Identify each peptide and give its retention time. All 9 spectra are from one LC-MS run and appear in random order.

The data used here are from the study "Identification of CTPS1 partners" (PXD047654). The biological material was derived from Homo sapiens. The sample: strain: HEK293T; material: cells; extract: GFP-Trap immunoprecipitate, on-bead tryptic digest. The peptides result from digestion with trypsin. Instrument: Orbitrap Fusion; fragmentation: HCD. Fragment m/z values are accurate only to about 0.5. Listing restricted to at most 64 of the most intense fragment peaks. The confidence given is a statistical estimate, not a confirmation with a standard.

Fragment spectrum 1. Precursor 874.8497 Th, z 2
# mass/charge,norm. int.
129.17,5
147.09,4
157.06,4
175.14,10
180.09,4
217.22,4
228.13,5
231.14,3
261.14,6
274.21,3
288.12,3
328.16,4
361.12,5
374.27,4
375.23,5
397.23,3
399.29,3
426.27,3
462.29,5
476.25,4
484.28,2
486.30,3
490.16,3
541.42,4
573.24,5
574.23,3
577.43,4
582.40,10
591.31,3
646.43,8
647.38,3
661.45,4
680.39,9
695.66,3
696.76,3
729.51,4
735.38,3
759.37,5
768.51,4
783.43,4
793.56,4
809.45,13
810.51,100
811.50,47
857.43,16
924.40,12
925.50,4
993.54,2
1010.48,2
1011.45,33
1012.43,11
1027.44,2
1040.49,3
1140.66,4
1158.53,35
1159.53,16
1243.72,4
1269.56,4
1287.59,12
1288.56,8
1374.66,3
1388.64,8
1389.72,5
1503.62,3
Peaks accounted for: 375.23 y3 +AER; 476.25 y4 +T; 577.43 y5 +T; 680.39 y6 +C; 809.45 y7 +E; 924.40 y8 +D; 1011.45 y9 +S; 1158.53 y10 +F; 1287.59 y11 +E; 1388.64 y12 +T; 1503.62 y13 +D; 361.12 b4; 462.29 b5 +T; 591.31 b6 +E; 1374.66 b13; 993.54 y9-H2O; 1140.66 y10-H2O; 1269.56 y11-H2O; 157.06 b2-H2O; 228.13 b3-H2O; 573.24 b6-H2O; 147.09 a2; 175.14 b2 or y1; 925.50 y8 M+1; 1012.43 y9 M+1; 1159.53 y10 M+1; 1288.56 y11 M+1; 1389.72 y12 M+1
Plausible peptides:
1) SSADTEFSDECTTAER - very high
tR = 31.5 min

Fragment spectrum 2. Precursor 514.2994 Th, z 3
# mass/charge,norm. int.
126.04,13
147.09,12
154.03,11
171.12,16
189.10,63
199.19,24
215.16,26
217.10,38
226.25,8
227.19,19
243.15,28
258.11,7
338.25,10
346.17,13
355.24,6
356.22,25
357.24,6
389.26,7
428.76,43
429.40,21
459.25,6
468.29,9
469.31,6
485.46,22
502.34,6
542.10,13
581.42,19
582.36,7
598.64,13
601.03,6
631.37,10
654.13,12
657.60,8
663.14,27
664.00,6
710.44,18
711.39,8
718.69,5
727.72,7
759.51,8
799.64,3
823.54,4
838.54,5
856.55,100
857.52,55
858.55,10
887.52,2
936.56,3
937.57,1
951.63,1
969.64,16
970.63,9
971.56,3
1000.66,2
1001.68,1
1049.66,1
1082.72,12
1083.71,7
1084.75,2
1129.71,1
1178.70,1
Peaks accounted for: 147.09 y1 +K; 389.26 y3 +IE; 502.34 y4 +I; 631.37 y5 +E; 759.51 y6 +K; 856.55 y7 +P; 428.76 y7^2; 969.64 y8 +I; 1082.72 y9 +L; 542.10 y9^2; 598.64 y10^2 +I; 663.14 y11^2 +E; 727.72 y12^2 +E; 217.10 b2 +SE; 346.17 b3 +E; 459.25 b4 +I; 258.11 y2-H2O; 838.54 y7-H2O; 654.13 y11-H2O^2; 718.69 y12-H2O^2; 199.19 b2-H2O; 189.10 a2; 485.46 y8^2 or y12^3; 857.52 y7 M+1; 970.63 y8 M+1; 1083.71 y9 M+1
Plausible peptides:
1) SEEILIPKEIIEK - very high
tR = 56.9 min

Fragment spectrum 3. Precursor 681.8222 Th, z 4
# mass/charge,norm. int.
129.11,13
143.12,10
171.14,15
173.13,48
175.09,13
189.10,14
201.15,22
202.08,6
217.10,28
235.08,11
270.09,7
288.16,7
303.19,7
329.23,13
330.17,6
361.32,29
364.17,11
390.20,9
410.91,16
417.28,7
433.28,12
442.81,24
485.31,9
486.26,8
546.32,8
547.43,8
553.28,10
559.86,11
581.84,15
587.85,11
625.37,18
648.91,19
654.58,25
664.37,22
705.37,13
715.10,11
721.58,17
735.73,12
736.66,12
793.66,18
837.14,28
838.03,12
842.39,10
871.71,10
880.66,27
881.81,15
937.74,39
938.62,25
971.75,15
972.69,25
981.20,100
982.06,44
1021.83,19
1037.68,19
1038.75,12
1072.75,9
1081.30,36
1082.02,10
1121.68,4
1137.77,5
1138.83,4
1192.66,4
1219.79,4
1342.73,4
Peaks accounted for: 390.20 y3 +NEK; 705.37 y6 +AED; 842.39 y7 +H; 735.73 y13^2; 793.66 y14^2 +D; 837.14 y15^2 +S; 880.66 y16^2 +S; 937.74 y17^2 +N; 625.37 y17^3; 981.20 y18^2 +S; 654.58 y18^3; 1081.30 y20^2 +SI; 1137.77 y21^2 +L; 217.10 b2 +TD; 364.17 b3 +F; 129.11 y1-H2O; 433.28 b4-H2O; 546.32 b5-H2O; 1121.68 b11-H2O; 189.10 a2
Plausible peptides:
1) TDFSLSISNSSDVSAKDKHAEDNEK - very high
tR = 28.5 min

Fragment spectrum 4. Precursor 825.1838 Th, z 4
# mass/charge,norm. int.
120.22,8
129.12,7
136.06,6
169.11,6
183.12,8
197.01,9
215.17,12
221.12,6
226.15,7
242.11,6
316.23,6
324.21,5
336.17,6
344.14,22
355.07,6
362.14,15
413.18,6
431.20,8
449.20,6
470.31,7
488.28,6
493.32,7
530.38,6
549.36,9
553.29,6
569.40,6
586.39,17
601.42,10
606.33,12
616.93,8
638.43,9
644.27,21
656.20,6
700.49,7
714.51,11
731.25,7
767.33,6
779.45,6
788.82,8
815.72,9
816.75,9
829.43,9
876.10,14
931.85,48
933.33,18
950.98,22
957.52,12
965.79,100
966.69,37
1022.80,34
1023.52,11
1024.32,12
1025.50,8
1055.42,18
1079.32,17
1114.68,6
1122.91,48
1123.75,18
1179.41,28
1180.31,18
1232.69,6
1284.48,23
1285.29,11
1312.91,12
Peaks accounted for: 530.38 y4; 601.42 y5 +A; 700.49 y6 +V; 829.43 y7 +E; 957.52 y8 +K; 1232.69 y10 +FQ; 616.93 y10^2; 965.79 y16^2; 644.27 y16^3; 1022.80 y17^2 +N; 1079.32 y18^2 +L; 1122.91 y19^2 +S; 1179.41 y20^2 +L; 1284.48 y22^2 +PI; 1312.91 y23^2 +G; 931.85 y25^3 +PA; 215.17 b2 +[Acetyl]-AT; 362.14 b3 +F; 449.20 b4 +S; 731.25 b8; 129.12 y1-H2O; 197.01 b2-H2O; 344.14 b3-H2O; 431.20 b4-H2O; 488.28 b5-H2O; 656.20 b7-H2O; 120.22 imm(F)
Plausible peptides:
1) [Acetyl]-ATFSGPAGPILSLNPQEDVEFQKEVAQVRK - very high
tR = 93.7 min

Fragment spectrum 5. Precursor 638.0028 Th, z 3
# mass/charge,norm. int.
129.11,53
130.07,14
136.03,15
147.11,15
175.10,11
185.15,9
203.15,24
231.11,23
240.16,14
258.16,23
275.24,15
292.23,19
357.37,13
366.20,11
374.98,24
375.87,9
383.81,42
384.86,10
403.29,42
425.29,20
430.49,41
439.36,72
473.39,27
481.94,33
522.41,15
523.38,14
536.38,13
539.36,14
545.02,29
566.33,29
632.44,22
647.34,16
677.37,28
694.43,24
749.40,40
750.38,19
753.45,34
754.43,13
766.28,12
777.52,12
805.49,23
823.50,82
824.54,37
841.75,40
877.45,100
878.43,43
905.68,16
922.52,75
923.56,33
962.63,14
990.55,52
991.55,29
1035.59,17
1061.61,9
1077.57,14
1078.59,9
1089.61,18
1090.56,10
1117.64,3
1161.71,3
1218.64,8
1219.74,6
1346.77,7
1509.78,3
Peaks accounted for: 147.11 y1 +K; 275.24 y2 +Q; 403.29 y3 +K; 566.33 y4 +Y; 694.43 y5 +Q; 823.50 y6 +E; 922.52 y7 +V; 1035.59 y8 +L; 841.75 y13^2; 231.11 b2 +TE; 749.40 b6; 877.45 b7 +Q; 439.36 b7^2; 990.55 b8 +L; 1089.61 b9 +V; 1218.64 b10 +E; 1346.77 b11 +Q; 1509.78 b12 +Y; 129.11 y1-H2O; 258.16 y2-NH3; 677.37 y5-NH3; 805.49 y6-H2O; 430.49 b7-H2O^2; 536.38 b9-H2O^2; 203.15 a2; 136.03 imm(Y); 750.38 b6 M+1; 824.54 y6 M+1; 878.43 b7 M+1; 923.56 y7 M+1; 991.55 b8 M+1; 1090.56 b9 M+1; 1219.74 b10 M+1
Plausible peptides:
1) TETRFNQLVEQYKQK - very high
tR = 30.4 min

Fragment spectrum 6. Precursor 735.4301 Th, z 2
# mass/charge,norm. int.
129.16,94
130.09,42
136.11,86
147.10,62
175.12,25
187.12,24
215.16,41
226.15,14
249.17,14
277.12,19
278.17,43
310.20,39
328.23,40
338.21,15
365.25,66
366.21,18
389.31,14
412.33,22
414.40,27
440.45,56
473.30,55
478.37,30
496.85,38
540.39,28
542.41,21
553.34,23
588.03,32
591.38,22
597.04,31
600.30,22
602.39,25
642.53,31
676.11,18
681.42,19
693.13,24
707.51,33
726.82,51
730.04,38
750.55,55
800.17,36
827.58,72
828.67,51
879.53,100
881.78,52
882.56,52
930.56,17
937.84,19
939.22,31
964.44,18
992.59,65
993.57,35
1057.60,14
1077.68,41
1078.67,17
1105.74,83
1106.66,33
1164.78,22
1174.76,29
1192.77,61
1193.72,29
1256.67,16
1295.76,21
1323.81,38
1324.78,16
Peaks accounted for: 147.10 y1 +K; 278.17 y2 +M; 365.25 y3 +S; 478.37 y4 +L; 591.38 y5 +L; 930.56 y8 +PIE; 412.33 b4; 540.39 b5 +Q; 750.55 b7 +PI; 879.53 b8 +E; 440.45 b8^2; 992.59 b9 +L; 496.85 b9^2; 1105.74 b10 +L; 553.34 b10^2; 1192.77 b11 +S; 597.04 b11^2; 1323.81 b12 +M; 129.16 y1-H2O; 1174.76 b11-H2O; 1164.78 a11; 1295.76 a12; 726.82 prec-H2O^2; 366.21 y3 M+1; 993.57 b9 M+1; 1106.66 b10 M+1; 1193.72 b11 M+1; 1324.78 b12 M+1
Plausible peptides:
1) LAARQPIELLSMK - very high
tR = 52.2 min

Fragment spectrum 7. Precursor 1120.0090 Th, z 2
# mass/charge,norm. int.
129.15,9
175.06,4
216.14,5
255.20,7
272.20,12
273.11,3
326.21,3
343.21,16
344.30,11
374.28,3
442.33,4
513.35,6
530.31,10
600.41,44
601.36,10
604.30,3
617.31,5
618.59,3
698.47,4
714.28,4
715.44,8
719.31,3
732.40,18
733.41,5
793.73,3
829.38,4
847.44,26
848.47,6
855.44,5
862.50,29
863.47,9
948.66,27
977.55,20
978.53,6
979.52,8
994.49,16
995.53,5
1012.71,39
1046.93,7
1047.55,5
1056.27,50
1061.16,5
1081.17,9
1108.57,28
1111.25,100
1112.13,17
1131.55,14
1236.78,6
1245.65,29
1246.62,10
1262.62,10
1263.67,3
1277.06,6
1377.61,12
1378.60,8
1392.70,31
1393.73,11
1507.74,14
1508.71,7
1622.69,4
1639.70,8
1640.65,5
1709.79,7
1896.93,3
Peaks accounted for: 175.06 y1 +R; 272.20 y2 +P; 343.21 y3 +A; 442.33 y4 +V; 600.41 y6 +SA; 862.50 y8 +FD; 977.55 y9 +D; 1108.57 y10 +M; 1245.65 y11 +H; 1392.70 y12 +F; 1507.74 y13 +D; 948.66 y17^2; 1012.71 y18^2 +K; 1056.27 y19^2 +S; 216.14 b2 +KS; 344.30 b3 +K; 530.31 b5 +GE; 617.31 b6 +S; 732.40 b7 +D; 847.44 b8 +D; 994.49 b9 +F; 1131.55 b10 +H; 1262.62 b11 +M; 1377.61 b12 +D; 1639.70 b14 +FD; 1896.93 b17 +SAV; 255.20 y2-NH3; 698.47 y7-NH3; 714.28 b7-H2O; 829.38 b8-H2O; 1111.25 prec-H2O^2; 601.36 y6 M+1; 733.41 b7 M+1; 848.47 b8 M+1; 863.47 y8 M+1; 978.53 y9 M+1; 995.53 b9 M+1; 1246.62 y11 M+1; 1263.67 b11 M+1; 1378.60 b12 M+1; 1393.73 y12 M+1; 1508.71 y13 M+1; 1640.65 b14 M+1
Plausible peptides:
1) KSKGESDDFHMDFDSAVAPR - very high
tR = 36.3 min

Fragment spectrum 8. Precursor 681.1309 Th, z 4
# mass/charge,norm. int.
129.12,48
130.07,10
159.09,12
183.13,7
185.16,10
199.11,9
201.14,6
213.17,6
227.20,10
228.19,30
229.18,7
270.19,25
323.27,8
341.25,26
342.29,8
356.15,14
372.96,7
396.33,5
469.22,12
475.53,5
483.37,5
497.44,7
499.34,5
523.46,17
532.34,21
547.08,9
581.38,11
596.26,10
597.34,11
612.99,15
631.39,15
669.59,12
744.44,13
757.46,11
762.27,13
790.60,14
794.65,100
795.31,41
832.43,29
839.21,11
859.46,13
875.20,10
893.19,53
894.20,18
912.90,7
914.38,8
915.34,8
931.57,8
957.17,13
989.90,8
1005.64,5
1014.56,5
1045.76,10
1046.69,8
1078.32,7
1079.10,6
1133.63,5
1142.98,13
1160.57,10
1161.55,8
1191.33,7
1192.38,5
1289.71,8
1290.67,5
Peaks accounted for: 532.34 y4; 631.39 y5 +V; 744.44 y6 +L; 372.96 y6^2; 859.46 y7 +D; 523.46 y8^2 +W; 1160.57 y9 +D; 1289.71 y10 +E; 893.19 y14^2; 957.17 y15^2 +K; 1078.32 y17^2 +EL; 1142.98 y18^2 +E; 762.27 y18^3; 1191.33 y19^2 +P; 794.65 y19^3; 832.43 y20^3 +I; 875.20 y21^3 +K; 228.19 b2 +VK; 341.25 b3 +I; 469.22 b8^2; 839.21 b14^2; 129.12 y1-H2O; 1133.63 y18-H2O^2; 323.27 b3-H2O; 159.09 imm(W); 1161.55 y9 M+1; 1290.67 y10 M+1
Plausible peptides:
1) VKIPEELKPWLVEDWDLVTRQK - very high
tR = 83.8 min

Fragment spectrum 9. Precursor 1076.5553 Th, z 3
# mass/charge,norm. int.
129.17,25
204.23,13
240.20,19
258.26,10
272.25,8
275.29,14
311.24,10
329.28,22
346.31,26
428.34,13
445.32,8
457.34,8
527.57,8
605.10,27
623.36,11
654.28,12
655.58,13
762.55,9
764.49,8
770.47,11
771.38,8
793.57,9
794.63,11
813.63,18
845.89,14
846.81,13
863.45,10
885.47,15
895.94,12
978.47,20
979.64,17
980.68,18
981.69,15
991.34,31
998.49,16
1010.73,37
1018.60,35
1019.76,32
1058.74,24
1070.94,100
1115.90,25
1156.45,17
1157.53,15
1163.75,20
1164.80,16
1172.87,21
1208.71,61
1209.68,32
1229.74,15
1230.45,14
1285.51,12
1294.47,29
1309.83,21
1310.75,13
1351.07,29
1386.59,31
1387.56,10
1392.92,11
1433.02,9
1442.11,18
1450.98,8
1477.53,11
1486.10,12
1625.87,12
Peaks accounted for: 204.23 y2 +GK; 275.29 y3 +A; 346.31 y4 +A; 445.32 y5 +V; 1208.71 y12; 605.10 y12^2; 1309.83 y13 +T; 655.58 y13^2; 978.47 y18^2; 1115.90 y21^2 +AGF; 1229.74 y23^2 +DL; 1294.47 y24^2 +E; 863.45 y24^3; 1351.07 y25^2 +L; 1386.59 y26^2 +A; 1486.10 y28^2 +AQ; 991.34 y28^3; 258.26 b2 +EK; 329.28 b3 +A; 457.34 b4 +Q; 770.47 b7 +ALE; 885.47 b8 +D; 998.49 b9 +L; 895.94 b16^2; 1010.73 b18^2 +QT; 1156.45 b21^2 +PGH; 1477.53 b27^2; 129.17 y1-H2O; 428.34 y5-NH3; 240.20 b2-H2O; 311.24 b3-H2O; 623.36 b6-H2O; 980.68 b9-H2O; 1625.87 b15-H2O; 813.63 b15-H2O^2; 1433.02 b26-H2O^2; 1070.94 prec-H2O^3; 1209.68 y12 M+1; 1310.75 y13 M+1
Plausible peptides:
1) EKAQALEDLAGFKELFQTPGHTEELVAAGK - very high
tR = 78.6 min